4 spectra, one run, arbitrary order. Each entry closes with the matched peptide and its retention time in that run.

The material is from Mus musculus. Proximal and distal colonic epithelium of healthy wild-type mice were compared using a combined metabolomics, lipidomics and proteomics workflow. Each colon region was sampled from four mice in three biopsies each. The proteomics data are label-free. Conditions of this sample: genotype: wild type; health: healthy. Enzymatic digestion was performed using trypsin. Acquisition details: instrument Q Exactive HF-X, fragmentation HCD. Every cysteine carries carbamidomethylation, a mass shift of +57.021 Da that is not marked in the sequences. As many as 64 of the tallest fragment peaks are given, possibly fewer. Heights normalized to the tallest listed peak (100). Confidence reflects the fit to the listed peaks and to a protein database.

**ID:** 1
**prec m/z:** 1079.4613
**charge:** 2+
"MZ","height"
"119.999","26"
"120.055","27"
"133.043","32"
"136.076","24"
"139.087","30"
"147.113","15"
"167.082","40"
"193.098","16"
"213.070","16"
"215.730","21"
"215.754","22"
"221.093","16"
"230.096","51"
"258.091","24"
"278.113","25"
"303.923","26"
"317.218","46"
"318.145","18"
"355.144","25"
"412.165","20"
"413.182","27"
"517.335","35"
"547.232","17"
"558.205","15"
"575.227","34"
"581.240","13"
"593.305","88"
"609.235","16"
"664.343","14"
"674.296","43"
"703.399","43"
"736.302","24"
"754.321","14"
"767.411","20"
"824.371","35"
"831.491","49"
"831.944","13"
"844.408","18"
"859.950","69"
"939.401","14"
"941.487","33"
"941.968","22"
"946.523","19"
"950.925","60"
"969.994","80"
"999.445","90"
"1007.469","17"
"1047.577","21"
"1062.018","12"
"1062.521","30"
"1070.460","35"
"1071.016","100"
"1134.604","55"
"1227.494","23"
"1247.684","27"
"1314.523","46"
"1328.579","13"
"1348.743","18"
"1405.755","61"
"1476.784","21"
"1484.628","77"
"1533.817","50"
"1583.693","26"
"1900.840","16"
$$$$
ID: CPPGYVGLSCQDCAPGYTR
Probability: 99%
Alternatives: none in contention
Annotation: y5+ at 593.305; y6+ at 664.343; y7+ at 824.371; y8+ at 939.401; y10+ at 1227.494; y11+ at 1314.523; y13+ at 1484.628; y14+ at 1583.693; y17+ at 1900.840; y17++ at 950.925; y18++ at 999.445; b2+ at 258.091; b3+ at 355.144; b4+ at 412.165; b5+ at 575.227; b6+ at 674.296; b8+ at 844.408; a1+ at 133.043; a2+ at 230.096; a5+ at 547.232; prec-H2O++ at 1070.460; internal PGY at 318.145; Imm-Y at 136.076
Further peaks fit a co-eluting peptide: GYGYGQGAGTLSTDKGESLGIK (2+, m/z 1080.04): y1+ at 147.113; b2+ at 221.093; b3+ at 278.113; y3+ at 317.218; y5+ at 517.335; y7+ at 703.399; b8+ at 754.321; y8+ at 831.491; y9+ at 946.523; y11+ at 1134.604; y12+ at 1247.684; b14+ at 1328.579; y14+ at 1405.755; y15+ at 1476.784; y16+ at 1533.817
RT (min): 63.9

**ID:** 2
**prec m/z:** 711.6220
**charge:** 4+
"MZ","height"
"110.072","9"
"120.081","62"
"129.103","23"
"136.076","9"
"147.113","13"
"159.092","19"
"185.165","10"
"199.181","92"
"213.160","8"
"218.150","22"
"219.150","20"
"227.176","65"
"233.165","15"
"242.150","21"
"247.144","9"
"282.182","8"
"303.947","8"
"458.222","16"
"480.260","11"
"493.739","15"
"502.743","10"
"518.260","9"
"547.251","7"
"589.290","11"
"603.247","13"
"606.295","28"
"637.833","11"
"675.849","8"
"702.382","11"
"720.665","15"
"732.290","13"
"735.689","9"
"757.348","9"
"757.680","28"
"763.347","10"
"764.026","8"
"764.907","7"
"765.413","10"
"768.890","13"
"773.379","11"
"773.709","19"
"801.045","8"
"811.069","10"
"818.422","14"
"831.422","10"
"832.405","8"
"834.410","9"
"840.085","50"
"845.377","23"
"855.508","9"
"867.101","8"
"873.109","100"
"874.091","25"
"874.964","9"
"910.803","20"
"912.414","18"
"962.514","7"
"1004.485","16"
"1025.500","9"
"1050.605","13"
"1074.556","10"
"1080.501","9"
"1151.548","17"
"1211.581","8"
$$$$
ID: ILVSLLQASRDEEDTVDKELAGQDAK
Probability: 99%
Alternatives: none in contention
Annotation: y1+ at 147.113; y2+ at 218.150; y5+ at 518.260; y6+ at 589.290; y7+ at 702.382; y8+ at 831.422; y9++ at 480.260; y10+ at 1074.556; y12++ at 637.833; y20+++ at 735.689; y21+++ at 773.379; y22+++ at 811.069; y23+++ at 840.085; y24+++ at 873.109; y25+++ at 910.803; b2+ at 227.176; y1-H2O+ at 129.103; a2+ at 199.181; internal LV-CO at 185.165; internal LV at 213.160; internal LQ at 242.150; y21+++ iso1 at 773.709
RT (min): 95.5

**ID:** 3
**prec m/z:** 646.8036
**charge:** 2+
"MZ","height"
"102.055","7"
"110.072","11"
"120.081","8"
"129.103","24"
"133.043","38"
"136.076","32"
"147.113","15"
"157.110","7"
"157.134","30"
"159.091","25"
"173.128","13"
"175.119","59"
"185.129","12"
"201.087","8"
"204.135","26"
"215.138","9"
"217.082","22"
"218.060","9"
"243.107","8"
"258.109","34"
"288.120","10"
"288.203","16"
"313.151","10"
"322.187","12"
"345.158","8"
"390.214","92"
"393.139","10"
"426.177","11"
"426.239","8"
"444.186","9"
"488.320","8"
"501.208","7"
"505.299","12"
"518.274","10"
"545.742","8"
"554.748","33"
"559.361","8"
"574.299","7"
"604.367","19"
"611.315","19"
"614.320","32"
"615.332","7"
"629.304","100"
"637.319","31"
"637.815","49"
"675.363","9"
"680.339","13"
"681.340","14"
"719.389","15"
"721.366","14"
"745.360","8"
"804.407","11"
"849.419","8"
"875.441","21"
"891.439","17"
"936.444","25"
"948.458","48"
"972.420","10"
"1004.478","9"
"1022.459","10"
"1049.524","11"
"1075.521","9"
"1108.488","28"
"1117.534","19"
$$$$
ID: ALCGGDCATVLR
Probability: 90%
Alternatives: none in contention
Annotation: y1+ at 175.119; y2+ at 288.203; y4+ at 488.320; y5+ at 559.361; y6+ at 719.389; y8+ at 891.439; y9+ at 948.458; y10+ at 1108.488; y10++ at 554.748; b2+ at 185.129; b3+ at 345.158; y1-H2O+ at 157.110; y10-H2O++ at 545.742; a2+ at 157.134; Imm-C(cam) at 133.043
RT (min): 53.6

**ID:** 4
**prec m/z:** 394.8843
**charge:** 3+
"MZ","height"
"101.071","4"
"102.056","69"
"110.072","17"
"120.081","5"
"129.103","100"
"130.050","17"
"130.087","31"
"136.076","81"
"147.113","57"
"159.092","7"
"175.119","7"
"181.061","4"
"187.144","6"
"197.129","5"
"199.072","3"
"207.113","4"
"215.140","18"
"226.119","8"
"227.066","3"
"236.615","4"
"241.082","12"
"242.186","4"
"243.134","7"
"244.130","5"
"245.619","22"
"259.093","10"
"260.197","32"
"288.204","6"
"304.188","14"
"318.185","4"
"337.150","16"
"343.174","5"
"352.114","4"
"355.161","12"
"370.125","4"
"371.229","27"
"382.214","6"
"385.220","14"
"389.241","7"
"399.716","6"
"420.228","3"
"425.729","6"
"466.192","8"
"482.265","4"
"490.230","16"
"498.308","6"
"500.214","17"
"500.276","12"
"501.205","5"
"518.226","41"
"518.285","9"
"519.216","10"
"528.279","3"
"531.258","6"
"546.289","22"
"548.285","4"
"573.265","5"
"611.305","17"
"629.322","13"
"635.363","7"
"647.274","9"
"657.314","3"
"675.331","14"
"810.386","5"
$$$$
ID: LRDLHQSWK
Probability: 99%
Alternatives: none in contention
Annotation: y1+ at 147.113; y3+ at 420.228; y4+ at 548.285; y5++ at 343.174; y6++ at 399.716; b3+ at 385.220; b4+ at 498.308; b5+ at 635.363; b5++ at 318.185; b6++ at 382.214; b7++ at 425.729; y1-H2O+ at 129.103; y1-NH3+ at 130.087; y4-NH3+ at 531.258; Imm-Q at 101.071; Imm-H at 110.072; Imm-W at 159.092
RT (min): 36.7